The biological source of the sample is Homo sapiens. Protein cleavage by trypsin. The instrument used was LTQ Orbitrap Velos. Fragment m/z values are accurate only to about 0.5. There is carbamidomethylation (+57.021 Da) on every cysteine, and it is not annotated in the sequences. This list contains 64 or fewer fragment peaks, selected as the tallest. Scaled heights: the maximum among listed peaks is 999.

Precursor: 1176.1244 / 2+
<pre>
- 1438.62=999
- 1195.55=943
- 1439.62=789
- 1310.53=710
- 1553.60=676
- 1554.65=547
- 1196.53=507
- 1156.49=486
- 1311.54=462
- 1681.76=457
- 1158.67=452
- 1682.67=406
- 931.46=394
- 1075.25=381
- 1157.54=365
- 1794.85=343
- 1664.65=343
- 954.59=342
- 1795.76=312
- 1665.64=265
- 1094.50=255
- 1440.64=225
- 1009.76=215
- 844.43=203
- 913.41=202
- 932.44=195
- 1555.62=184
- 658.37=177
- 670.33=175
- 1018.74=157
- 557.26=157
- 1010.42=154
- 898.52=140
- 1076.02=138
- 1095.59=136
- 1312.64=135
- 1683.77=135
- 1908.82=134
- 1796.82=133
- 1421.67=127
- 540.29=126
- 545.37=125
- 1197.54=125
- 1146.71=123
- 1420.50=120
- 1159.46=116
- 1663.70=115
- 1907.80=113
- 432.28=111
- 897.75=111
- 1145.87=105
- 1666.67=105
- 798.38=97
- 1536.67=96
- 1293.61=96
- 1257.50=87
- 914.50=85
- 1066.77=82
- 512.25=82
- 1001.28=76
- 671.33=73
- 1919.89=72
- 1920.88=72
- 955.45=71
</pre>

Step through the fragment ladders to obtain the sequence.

The precursor has m/z 1176.1244 and charge 2+, which gives a neutral mass of 2350.234 Da.

Reading the y ions from the C-terminus, with water plus a proton (19.018) as the start:
y(n) 432.28: +413.26 = an unassigned stretch
y(n) 545.37: +113.09 = L/I
y(n) 658.37: +113.00 = L/I
y(n) 844.43: +186.06 = W
y(n) 931.46: +87.03 = S
y(n) 1094.50: +163.04 = Y
y(n) 1195.55: +101.05 = T
y(n) 1310.53: +114.98 = D
y(n) 1438.62: +128.09 = K/Q
y(n) 1553.60: +114.98 = D
y(n) 1681.76: +128.16 = K/Q
y(n) 1794.85: +113.09 = L/I
y(n) 1907.80: +112.95 = L/I
Interval from the last y ion to the full peptide (MH+): 443.44 = an unassigned stretch

b-ion ladder, read starting at the N-terminus, from a single proton (1.007):
b(n) 557.26: +556.25 = an unassigned stretch
b(n) 670.33: +113.07 = L/I
b(n) 798.38: +128.05 = K/Q
b(n) 913.41: +115.03 = D
b(n) 1156.49: +243.08 = a gap consistent with D + K/Q, or E + N, or G + W, or R + S
b(n) 1257.50: +101.01 = T
b(n) 1420.50: +163.00 = Y
b(n) 1919.89: +499.39 = an unassigned stretch
Remainder from the last b ion to MH+ minus water: 413.34 = an unassigned stretch

These steps get as far as [443.44 Da]LL(K/Q)D(K/Q)DTYSWLL[413.26 Da], leaving the gaps open. Mass does not tell L from I, so L stands for either.

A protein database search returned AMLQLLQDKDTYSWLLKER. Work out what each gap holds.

The gap of 443.44 is AMLQ, calculated 443.220.
The gap of 413.26 is KER, calculated 413.239.
The whole peptide comes to 2350.236 Da, against 2350.234 measured.

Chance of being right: 99%
Peak annotations:
y3	432.28
y4	545.37
y5	658.37
y6	844.43
y7	931.46
y8	1094.50
y9	1195.55
y10	1310.53
y11	1438.62
y12	1553.60
y13	1681.76
y14	1794.85
y15	1907.80
y15++	954.59
y16++	1018.74
y17++	1075.25
b5	557.26
b6	670.33
b7	798.38
b8	913.41
b10	1156.49
b11	1257.50
b12	1420.50
b16	1919.89
y10-NH3	1293.61
y11-NH3	1421.67
y12-NH3	1536.67
y13-H2O	1663.70
b5-NH3	540.29
b6 M+1	671.33
b8 M+1	914.50
y7 M+1	932.44
y8 M+1	1095.59
b10 M+1	1157.54
y9 M+1	1196.53
y10 M+1	1311.54
y11 M+1	1439.62
y12 M+1	1554.65
y13 M+1	1682.67
y14 M+1	1795.76
y15 M+1	1908.82
b16 M+1	1920.88